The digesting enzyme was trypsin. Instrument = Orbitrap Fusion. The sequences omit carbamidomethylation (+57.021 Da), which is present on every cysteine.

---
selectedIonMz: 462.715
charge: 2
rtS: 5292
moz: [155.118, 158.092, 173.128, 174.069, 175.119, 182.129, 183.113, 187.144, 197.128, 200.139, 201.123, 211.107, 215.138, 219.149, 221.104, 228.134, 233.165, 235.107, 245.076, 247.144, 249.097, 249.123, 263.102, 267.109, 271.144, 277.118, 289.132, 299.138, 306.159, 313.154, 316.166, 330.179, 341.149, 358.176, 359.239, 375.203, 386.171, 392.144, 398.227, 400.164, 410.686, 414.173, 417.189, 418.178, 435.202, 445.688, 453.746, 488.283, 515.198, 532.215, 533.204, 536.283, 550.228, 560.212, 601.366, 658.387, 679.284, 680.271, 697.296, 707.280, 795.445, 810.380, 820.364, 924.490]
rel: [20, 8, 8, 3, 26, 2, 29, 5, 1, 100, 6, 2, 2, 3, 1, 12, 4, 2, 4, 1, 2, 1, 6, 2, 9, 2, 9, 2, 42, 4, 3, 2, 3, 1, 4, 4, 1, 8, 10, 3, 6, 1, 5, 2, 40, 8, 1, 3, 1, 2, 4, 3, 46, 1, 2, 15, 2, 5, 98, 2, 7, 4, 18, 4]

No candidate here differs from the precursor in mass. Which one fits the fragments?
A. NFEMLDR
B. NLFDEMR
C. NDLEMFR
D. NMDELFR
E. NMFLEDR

Choose B, NLFDEMR. Compare the matched b and y ions: 2 for A, 8 for B, 2 for C, 2 for D and 2 for E.

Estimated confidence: confident, 99%
Assigned peaks: y1-NH3 = 158.092, y1 = 175.119, a2 = 200.139, b2-NH3 = 211.107, b2 = 228.134, internal FD-CO = 235.107, internal DE = 245.076, internal FD = 263.102, y2-NH3 = 289.132, y2 = 306.159, b3-NH3 = 358.176, b3 = 375.203, internal FDE = 392.144, y3-H2O = 417.189, y3-NH3 = 418.178, y3 = 435.202, y4-H2O = 532.215, y4-NH3 = 533.204, y4 = 550.228, y5-H2O = 679.284, y5-NH3 = 680.271, y5 = 697.296, y6 = 810.380
Apparently also in the isolation window: ITVFEHGIEAIR, 3+, precursor 462.26. Ions: b2 = 215.138, y3 = 359.239, y4 = 488.283, y5 = 601.366, y6 = 658.387, y7 = 795.445, y8 = 924.490